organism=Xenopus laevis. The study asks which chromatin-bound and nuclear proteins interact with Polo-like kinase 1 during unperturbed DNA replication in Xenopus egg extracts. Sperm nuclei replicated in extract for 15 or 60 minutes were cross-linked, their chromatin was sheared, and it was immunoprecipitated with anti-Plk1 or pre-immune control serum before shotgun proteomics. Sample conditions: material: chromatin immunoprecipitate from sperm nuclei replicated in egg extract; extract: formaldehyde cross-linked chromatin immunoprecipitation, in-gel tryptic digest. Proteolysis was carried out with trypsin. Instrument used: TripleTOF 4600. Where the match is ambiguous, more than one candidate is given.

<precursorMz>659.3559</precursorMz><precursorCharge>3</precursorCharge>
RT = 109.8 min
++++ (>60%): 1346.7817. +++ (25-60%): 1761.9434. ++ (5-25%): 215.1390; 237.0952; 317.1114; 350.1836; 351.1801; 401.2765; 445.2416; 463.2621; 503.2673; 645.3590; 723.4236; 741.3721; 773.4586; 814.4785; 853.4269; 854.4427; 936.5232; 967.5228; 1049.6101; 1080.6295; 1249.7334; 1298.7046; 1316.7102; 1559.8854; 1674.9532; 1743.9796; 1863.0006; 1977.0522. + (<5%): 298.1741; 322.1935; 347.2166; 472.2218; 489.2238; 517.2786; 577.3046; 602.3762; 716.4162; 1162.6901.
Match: ITSDNVPSILYKEDIIR
Confidence: fairly confident, 90%
Also possible: none in contention
Modified residues: none; Elemental formula: C88H146N22O29; Share of listed intensity explained: 60%; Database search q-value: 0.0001; Protein's organism: Xenopus laevis; Neutral mass: 1975.046 Da; Order not shown by the fragments: S3-D4, E13-R17
What each peak is: {"y11": 1346.7817, "y15": 1761.9434, "y16": 1863.0006, "y8": 1049.6101, "y7": 936.5232, "y6": 773.4586, "y10": 1249.7334, "b2": 215.1390, "y12++": 723.4236, "internal SDN": 317.1114, "y13": 1559.8854, "y5": 645.3590, "y9": 1162.6901}